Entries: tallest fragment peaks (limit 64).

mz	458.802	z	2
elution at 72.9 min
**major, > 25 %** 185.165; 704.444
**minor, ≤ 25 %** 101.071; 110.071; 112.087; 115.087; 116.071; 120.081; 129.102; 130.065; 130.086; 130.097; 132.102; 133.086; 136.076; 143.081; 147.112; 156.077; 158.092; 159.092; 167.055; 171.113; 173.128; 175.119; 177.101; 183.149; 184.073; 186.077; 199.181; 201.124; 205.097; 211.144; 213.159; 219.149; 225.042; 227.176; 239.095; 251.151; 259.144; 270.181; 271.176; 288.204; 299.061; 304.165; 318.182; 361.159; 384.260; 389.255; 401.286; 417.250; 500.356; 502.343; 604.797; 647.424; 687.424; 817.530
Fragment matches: 112.087 is imm R-NH3, 120.081 is imm F, 158.092 is y1-NH3, 171.113 is internal LG, 175.119 is y1, 177.101 is internal GF-CO, 185.165 is a2, 199.181 is internal LL-CO, 205.097 is internal GF, 213.159 is b2, 227.176 is internal LL, 270.181 is b3, 271.176 is y2-NH3, 288.204 is y2, 304.165 is internal GFV, 318.182 is internal LGF, 384.260 is y3-NH3, 389.255 is a4, 401.286 is y3, 417.250 is b4, 500.356 is y4, 647.424 is y5, 687.424 is y6-NH3, 704.444 is y6, 817.530 is y7
Best match: VLGFVLLR
Assignment confidence: very high, 99%
Mods: none; Calculated monoisotopic mass: 915.5906 Da; Explained intensity: 76%; Bond coverage: 7 of 7; From protein: Small nuclear ribonucleoprotein-associated protein B (SmB, Q05856); Residues: 66-73; Protein's organism: Drosophila melanogaster; Neutral mass: 915.589 Da

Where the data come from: Species: Drosophila melanogaster. Proteins were cut into peptides with trypsin. MS2 spectra: HCD, acquired on Q Exactive.